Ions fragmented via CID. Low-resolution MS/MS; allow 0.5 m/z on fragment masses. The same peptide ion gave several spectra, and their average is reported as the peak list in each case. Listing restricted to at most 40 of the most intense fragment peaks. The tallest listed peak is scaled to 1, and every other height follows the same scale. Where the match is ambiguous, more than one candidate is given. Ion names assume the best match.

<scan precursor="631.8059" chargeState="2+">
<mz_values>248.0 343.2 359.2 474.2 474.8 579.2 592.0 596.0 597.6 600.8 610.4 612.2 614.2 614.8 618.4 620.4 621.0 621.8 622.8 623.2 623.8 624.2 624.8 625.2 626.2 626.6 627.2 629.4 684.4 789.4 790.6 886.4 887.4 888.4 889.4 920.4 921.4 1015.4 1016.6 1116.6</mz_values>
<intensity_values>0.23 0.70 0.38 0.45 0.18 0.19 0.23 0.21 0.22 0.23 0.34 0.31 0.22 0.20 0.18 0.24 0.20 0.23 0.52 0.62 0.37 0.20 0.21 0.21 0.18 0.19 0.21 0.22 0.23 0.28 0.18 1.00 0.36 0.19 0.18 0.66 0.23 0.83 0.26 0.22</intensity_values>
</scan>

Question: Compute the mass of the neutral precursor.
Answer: Take the m/z, subtract 1.00728, multiply what remains by 2, and you get 1261.597 Da.

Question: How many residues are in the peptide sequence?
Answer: Peptide length = 11 residues.

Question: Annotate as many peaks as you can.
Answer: 579.2: y(5)+, 789.4: y(7)+, 920.4: y(8)+, 343.2: b(3)+, 474.2: b(4)+, 684.4: b(6)+, 886.4: b(8)+, 1015.4: b(9)+, 1116.6: b(10)+, 359.2: y(3)-H2O+, 623.2: p-H2O++, 790.6: y(7)+ isotope, 887.4: b(8)+ isotope, 921.4: y(8)+ isotope, 1016.6: b(9)+ isotope

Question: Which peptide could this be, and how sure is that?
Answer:
1) RADMPLSDETK [99%]